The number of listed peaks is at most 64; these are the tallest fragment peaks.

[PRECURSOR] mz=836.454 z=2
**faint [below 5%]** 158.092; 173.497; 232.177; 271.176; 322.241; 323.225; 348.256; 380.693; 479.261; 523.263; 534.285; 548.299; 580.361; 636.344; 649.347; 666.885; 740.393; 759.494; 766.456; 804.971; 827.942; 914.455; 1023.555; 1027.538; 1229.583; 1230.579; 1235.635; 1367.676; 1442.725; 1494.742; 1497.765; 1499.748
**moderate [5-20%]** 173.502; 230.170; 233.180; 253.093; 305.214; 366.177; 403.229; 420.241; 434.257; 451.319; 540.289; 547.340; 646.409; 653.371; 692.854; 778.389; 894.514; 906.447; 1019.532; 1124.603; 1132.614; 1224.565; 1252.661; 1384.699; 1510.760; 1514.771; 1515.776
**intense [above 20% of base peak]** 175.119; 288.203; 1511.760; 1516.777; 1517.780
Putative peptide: [+304.2071]-DQTEQILHDIR
Estimated probability: 99%
Elemental formula: C65[13C]7H119N19[15N]2O24 | Source protein: Trifunctional purine biosynthetic protein adenosine-3 (Gart, A6JLG8)
Peak labels:
158.092,y_1-NH3
175.119,y_1
253.093,internal-HD
271.176,y_2-NH3
288.203,y_2
305.214,tag ion
366.177,internal-LHD
403.229,y_3
420.241,b_1
479.261,internal-ILHD
523.263,y_4-NH3
540.289,y_4
548.299,b_2
636.344,y_5-NH3
649.347,b_3
653.371,y_5
692.854,b_9^2+
740.393,b_10-H2O^2+
766.456,y_6
778.389,b_4
827.942,parent-NH3^2+
894.514,y_7
906.447,b_5
1019.532,b_6
1023.555,y_8
1124.603,y_9
1132.614,b_7
1235.635,y_10-NH3
1252.661,y_10
1367.676,b_9-NH3
1384.699,b_9

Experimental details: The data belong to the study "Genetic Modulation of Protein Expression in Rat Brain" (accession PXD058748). The sample comes from Rattus norvegicus. Protease for the digest: trypsin. Acquired on Orbitrap Fusion with HCD.